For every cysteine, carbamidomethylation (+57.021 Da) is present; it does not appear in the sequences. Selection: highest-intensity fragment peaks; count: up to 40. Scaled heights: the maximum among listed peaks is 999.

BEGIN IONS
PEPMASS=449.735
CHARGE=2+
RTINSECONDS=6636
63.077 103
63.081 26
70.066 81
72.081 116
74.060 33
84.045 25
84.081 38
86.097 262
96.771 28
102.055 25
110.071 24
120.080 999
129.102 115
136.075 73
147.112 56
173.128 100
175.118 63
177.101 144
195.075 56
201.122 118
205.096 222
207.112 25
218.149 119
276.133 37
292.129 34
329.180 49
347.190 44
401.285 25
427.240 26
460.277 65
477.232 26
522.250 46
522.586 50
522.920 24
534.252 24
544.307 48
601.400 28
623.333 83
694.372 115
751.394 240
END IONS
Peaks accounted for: immonium F at 120.080, immonium L/I at 86.097, y7 at 751.394, b2 at 205.096, a2 at 177.101, y2 at 218.149, y2-NH3 at 201.122, y1-H2O at 129.102, y6 at 694.372, y5 at 623.333, immonium Y at 136.075, y4 at 460.277, y1 at 147.112, y3-H2O at 329.180, y3 at 347.190, immonium K-NH3 at 84.081, b3 at 276.133, int. GAY at 292.129, int. AYLE at 477.232, immonium E at 102.055, immonium E-H2O at 84.045
Suggested sequence: FGAYLEAK
P(correct): 99%
Not ruled out: nothing close
Molecular formula: C43H63N9O12 | Matched intensity: 76% | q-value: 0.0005 | Order taken from the database: none

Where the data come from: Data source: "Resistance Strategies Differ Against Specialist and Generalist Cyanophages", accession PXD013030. Recorded for this sample: organism: Synechococcus; treatment: cyanophage infection. The digesting enzyme was trypsin. For these measurements the instrument was Q Exactive and fragmentation was done by HCD.